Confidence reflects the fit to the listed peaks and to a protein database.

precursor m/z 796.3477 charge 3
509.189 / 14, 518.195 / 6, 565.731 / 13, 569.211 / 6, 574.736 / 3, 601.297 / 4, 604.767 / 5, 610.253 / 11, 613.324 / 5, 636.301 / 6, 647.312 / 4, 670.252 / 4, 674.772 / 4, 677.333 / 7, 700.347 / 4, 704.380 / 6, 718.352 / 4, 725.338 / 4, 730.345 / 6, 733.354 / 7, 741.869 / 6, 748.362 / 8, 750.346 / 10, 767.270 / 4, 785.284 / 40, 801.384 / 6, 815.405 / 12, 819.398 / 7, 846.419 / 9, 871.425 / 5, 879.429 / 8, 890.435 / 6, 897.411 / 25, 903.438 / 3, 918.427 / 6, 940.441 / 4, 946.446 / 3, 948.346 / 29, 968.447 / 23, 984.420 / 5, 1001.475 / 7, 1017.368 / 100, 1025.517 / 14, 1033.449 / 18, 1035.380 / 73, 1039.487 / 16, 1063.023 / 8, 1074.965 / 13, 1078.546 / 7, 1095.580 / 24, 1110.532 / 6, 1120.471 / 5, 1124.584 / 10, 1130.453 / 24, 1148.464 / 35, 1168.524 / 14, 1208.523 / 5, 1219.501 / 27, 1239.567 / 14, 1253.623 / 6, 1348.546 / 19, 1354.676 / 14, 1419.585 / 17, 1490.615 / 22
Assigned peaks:
636.301,y6
750.346,y7 +N
897.411,y8 +F
968.447,y9 +A
1039.487,y10 +A
1168.524,y11 +E
1239.567,y12 +A
569.211,b5
670.252,b6 +T
785.284,b7 +D
948.346,b8 +Y
1035.380,b9 +S
518.195,b9++
1148.464,b10 +I
574.736,b10++
1219.501,b11 +A
610.253,b11++
1348.546,b12 +E
674.772,b12++
1419.585,b13 +A
1490.615,b14 +A
1033.449,b19++
767.270,b7-H2O
1017.368,b9-H2O
509.189,b9-H2O++
1130.453,b10-H2O
565.731,b10-H2O++
1074.965,b20-H2O++
1120.471,a10
Candidate peptides:
- HMNADTDYSIAEAAFNKGETAM - 99%
Bonds covered: 13 of 21 | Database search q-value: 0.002

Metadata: Source organism: Solanum tuberosum. The study examines how the potato immune regulator StBPA1 controls pattern-recognition receptor signalling and resistance to bacterial wilt and late blight. This run is an in vitro kinase assay in which recombinant GST-StBPA was incubated with the MBP-StBAK1 kinase domain, and phosphorylation sites on StBPA were mapped by LC-MS/MS. GST-StBPA incubated with MBP-StBAK1 kinase domain (30°C, 40 min); FASP digestion with DTT/IAM and trypsin; nanoAcquity nanoLC on a C18 column with a 65 min gradient; Q Exactive, data-dependent top-10 MS/MS. Sample details: material: recombinant protein (GST-StBPA) in vitro kinase reaction; treatment: MBP-StBAK1 kinase domain. Peptides were produced with trypsin as the protease. Which instrument? Q Exactive.